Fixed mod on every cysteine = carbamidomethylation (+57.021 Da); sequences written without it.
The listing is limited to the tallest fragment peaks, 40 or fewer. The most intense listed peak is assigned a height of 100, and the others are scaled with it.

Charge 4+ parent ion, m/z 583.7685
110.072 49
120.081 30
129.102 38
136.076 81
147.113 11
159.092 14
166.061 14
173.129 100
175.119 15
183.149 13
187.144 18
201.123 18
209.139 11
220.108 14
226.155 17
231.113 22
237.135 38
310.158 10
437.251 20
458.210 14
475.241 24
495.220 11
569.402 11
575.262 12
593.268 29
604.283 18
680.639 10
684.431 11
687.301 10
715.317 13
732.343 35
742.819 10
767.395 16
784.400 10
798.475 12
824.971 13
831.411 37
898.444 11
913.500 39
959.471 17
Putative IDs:
- QFYYRDEFSHQVQEWNR [90%]
Mods: none | Calculated monoisotopic mass: 2331.0457 Da | Precursor error: -0.4 ppm | Cleavages seen: 6 of 16 | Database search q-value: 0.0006 | From protein: Transcription elongation factor SPT6 (Supt6h, Q62383) | Protein positions: 691-707 | Species: Mus musculus | Neutral mass: 2331.045 Da | Residues whose order the peaks leave open: Q1-H10, W15-N16
Peaks accounted for: 110.072 H immonium, 120.081 F immonium, 136.076 Y immonium, 159.092 W immonium, 175.119 y1, 458.210 y3-17, 475.241 y3, 604.283 y4, 687.301 b10(2+), 715.317 y5-17, 732.343 y5, 742.819 b11-17(2+), 831.411 y6, 959.471 y7

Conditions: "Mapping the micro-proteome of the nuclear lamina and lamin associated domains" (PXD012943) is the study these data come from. Biological source: Mus musculus. Digestion of the proteins employed trypsin. Precursors were fragmented using HCD; instrument: LTQ Orbitrap.